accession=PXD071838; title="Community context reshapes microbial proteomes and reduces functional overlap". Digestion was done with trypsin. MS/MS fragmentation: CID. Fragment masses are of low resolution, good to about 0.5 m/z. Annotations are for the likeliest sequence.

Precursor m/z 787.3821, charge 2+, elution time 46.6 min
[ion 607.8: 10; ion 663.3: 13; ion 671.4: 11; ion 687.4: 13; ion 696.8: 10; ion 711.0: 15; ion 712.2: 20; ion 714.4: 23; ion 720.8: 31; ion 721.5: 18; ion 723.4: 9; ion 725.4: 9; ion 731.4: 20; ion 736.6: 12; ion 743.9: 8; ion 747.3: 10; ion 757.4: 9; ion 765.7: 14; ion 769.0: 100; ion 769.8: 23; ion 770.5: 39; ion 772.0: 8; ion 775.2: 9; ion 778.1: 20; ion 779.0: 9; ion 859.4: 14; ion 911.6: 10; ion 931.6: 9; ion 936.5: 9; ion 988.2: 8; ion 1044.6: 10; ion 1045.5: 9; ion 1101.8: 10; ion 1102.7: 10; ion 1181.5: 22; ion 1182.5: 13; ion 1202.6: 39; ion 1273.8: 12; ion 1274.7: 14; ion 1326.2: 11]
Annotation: y6 at 663.3, y8 +PV at 859.4, y10 +GK at 1044.6, y12 +TG at 1202.6, b7 at 714.4, b12 at 1181.5, b14²⁺ +EE at 720.8, parent-H2O²⁺ at 778.1, b12 M+1 at 1182.5
Shortlist:
1. WLATGGKPVGDVEED picked at isotope +1 [99%]
Mods: none; Molecular formula: C69H105N17O25; Calculated mass: 1571.7468 Da; Matched intensity: 28%; Backbone bonds with an ion: 6 of 14; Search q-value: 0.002; From protein: Peptide chain release factor 2 (prfB, A0A1M5ZRB0); Stretches of unproven order: W1-A3, T4-G5, G6-K7, P8-V9, G10-V12